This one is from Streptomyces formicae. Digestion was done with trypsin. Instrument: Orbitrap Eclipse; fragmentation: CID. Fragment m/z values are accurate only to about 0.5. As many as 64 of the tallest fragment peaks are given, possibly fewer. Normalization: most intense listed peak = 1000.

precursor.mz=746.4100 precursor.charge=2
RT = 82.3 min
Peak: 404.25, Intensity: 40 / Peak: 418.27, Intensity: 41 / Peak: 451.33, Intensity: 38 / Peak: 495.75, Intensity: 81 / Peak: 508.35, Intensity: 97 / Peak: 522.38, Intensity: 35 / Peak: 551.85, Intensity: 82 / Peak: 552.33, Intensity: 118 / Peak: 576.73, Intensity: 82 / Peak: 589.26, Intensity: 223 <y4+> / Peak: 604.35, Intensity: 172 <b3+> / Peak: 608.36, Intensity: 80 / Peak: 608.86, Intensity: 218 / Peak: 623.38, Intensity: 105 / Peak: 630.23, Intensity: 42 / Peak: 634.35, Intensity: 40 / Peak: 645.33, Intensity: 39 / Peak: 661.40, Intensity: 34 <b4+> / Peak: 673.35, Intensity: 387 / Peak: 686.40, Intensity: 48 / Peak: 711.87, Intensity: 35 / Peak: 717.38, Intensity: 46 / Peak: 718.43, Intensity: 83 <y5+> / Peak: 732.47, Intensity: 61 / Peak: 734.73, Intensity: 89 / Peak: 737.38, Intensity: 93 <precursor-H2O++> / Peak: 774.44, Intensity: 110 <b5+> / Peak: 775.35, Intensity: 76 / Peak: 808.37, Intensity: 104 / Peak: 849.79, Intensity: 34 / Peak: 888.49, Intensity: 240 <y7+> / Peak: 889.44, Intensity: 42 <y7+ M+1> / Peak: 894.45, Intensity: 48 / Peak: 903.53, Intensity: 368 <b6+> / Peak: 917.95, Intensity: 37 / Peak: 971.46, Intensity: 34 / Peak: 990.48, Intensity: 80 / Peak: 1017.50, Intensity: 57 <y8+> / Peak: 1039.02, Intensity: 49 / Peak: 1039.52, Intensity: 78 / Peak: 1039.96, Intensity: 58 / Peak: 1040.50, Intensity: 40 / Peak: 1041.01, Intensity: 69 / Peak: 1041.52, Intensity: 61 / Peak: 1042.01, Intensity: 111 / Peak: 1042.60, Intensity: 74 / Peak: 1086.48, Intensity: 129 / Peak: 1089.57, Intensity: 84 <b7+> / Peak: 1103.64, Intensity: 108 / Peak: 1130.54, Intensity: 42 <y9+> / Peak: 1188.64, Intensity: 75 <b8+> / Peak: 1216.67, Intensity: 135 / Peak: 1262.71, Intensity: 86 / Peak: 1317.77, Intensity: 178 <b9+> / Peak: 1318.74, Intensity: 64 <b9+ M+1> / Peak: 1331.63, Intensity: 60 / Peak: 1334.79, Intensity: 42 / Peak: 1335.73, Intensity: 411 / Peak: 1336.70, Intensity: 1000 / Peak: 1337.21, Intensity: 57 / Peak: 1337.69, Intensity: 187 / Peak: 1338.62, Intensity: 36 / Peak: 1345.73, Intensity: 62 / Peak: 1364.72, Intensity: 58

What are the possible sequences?
[TMTpro]-GLEGLEWVER (99%)

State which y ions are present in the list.
y4, y5, y7, y8 and y9.